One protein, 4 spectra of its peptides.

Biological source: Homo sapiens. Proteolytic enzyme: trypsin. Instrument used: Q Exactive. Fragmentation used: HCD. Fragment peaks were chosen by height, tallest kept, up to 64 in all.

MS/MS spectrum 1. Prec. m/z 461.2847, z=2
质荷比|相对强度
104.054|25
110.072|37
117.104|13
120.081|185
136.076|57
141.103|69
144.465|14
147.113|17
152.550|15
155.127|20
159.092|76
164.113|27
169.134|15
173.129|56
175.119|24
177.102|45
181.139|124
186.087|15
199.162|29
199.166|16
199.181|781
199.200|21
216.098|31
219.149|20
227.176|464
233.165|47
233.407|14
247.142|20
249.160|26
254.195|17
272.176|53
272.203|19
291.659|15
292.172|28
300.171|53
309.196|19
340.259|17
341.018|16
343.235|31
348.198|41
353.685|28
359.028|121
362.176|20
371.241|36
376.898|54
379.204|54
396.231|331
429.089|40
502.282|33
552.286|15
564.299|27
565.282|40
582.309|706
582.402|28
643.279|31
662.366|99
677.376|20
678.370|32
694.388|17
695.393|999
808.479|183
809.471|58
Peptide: LLLWSQR(+6)
Posterior probability: 99%
Explained peaks: y1 +R(+6) at 181.14; y2 +Q at 309.20; y3 +S at 396.23; y4 +W at 582.31; y4(2+) at 291.66; y5 +L at 695.39; y5(2+) at 348.20; y6 +L at 808.48; b2 +LL at 227.18; b3 +L at 340.26; y1-NH3 at 164.11; y2-NH3 at 292.17; y3-NH3 at 379.20; y4-H2O at 564.30; y4-NH3 at 565.28; y5-H2O at 677.38; y5-NH3 at 678.37; a2 at 199.18; internal SQ at 216.10; internal LW-CO at 272.18; internal LW at 300.17; immonium W at 159.09

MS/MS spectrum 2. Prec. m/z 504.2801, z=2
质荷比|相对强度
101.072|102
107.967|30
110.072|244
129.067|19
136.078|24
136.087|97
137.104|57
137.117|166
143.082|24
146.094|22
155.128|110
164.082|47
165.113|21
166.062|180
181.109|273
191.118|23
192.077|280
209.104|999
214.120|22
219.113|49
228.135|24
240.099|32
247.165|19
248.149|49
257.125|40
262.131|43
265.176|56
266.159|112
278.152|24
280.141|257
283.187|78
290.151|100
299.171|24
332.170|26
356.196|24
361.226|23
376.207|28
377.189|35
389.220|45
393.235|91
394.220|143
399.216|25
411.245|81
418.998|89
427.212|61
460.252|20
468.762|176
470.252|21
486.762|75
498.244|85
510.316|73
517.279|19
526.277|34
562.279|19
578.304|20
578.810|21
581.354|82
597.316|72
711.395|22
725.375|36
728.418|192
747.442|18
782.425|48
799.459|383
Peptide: AHAFAVQQK(+8)
Posterior probability: 99%
Explained peaks: y1 +K(+8) at 155.13; y2 +Q at 283.19; y3 +Q at 411.25; y4 +V at 510.32; y5 +A at 581.35; y6 +F at 728.42; y7 +A at 799.46; y8(2+) +H at 468.76; b2 +AH at 209.10; b3 +A at 280.14; b4 +F at 427.21; b5 +A at 498.24; b6 +V at 597.32; b7 +Q at 725.38; y1-H2O at 137.12; y2-H2O at 265.18; y2-NH3 at 266.16; y3-H2O at 393.24; y3-NH3 at 394.22; y6-NH3 at 711.40; y7-NH3 at 782.43; y8-NH3(2+) at 460.25; b3-H2O at 262.13; a2 at 181.11; a4 at 399.22; a5 at 470.25; internal AF-CO at 191.12; internal AF at 219.11; internal VQ at 228.14; internal QQ at 257.13; internal AFA at 290.15; internal AVQ at 299.17; internal VQQ at 356.20; internal AFAV at 389.22; immonium Q at 101.07; immonium H at 110.07

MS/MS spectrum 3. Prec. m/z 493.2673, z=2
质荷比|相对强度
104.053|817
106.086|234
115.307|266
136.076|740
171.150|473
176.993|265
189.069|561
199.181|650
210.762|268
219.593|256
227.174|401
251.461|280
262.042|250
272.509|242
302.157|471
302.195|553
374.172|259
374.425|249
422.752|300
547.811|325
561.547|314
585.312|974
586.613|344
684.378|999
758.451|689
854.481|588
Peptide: MGIVGPEFK(+8)
Posterior probability: 99%
Explained peaks: y2 +FK(+8) at 302.20; y5 +GPE at 585.31; y6 +V at 684.38; y8 +GI at 854.48; b2 +MG at 189.07; b3 +I at 302.16; internal PEF at 374.17; immonium M at 104.05

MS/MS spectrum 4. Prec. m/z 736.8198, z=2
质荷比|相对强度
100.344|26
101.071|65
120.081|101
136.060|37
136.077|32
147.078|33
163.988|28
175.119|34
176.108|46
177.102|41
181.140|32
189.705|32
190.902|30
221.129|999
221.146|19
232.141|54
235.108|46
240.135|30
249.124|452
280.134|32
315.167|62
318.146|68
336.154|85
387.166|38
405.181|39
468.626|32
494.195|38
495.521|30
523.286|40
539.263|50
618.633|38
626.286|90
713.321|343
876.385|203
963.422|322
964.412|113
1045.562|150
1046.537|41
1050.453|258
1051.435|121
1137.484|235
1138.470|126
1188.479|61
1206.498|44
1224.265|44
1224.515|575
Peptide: TFSSSSYSSSGYGR
Posterior probability: 99%
Explained peaks: y1 +R at 175.12; y2 +G at 232.14; y5 +SGY at 539.26; y6 +S at 626.29; y7 +S at 713.32; y8 +Y at 876.39; y9 +S at 963.42; y10 +S at 1050.45; y11 +S at 1137.48; y12 +S at 1224.52; b2 +TF at 249.12; b3 +S at 336.15; y12-H2O at 1206.50; b3-H2O at 318.15; b4-H2O at 405.18; a2 at 221.13; internal FS at 235.11; immonium F at 120.08; immonium Y at 136.08

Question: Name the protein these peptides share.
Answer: Plectin (PLEC, Q15149).